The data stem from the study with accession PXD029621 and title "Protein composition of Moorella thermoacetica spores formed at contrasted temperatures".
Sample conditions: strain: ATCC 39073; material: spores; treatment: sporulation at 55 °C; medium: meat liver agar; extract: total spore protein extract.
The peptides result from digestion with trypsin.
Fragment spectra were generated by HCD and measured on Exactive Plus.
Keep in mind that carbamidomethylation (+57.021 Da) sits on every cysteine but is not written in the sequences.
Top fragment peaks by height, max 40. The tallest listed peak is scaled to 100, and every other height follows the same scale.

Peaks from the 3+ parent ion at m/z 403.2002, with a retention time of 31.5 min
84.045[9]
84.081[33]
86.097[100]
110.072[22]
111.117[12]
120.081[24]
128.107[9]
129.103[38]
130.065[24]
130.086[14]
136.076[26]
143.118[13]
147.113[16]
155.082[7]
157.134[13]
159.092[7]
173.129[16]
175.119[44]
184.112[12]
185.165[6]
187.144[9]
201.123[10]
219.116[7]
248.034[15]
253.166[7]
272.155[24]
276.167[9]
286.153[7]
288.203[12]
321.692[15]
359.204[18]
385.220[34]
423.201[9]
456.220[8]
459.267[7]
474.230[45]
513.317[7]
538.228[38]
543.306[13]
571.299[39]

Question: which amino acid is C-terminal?
Arginine, R.

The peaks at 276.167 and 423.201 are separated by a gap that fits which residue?
Spacing 147.034 -> methionine (M) with oxidation, residue mass 147.035.

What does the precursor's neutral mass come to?
Mass (neutral) 1206.579 Da, computed as (m/z − 1.00728) × 3.

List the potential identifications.
#1 IRDWVDM(ox)TR	confident

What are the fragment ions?
86.097 -> imm L/I; 474.230 -> y4-CH4SO; 175.119 -> y1; 571.299 -> b4; 538.228 -> y4; 385.220 -> b3; 359.204 -> y3-CH4SO; 543.306 -> a4; 423.201 -> y3; 276.167 -> y2; 159.092 -> imm W; 253.166 -> b2-NH3; 286.153 -> b4 2+

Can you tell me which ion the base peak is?
m/z 86.097 is identified as imm L/I, representing the immonium ion of leucine or isoleucine.

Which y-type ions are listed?
y1, y2, y3 and y4.

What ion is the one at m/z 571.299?
Assignment for m/z 571.299: b4, i.e. the first 4 residues (IRDW), charge 1+.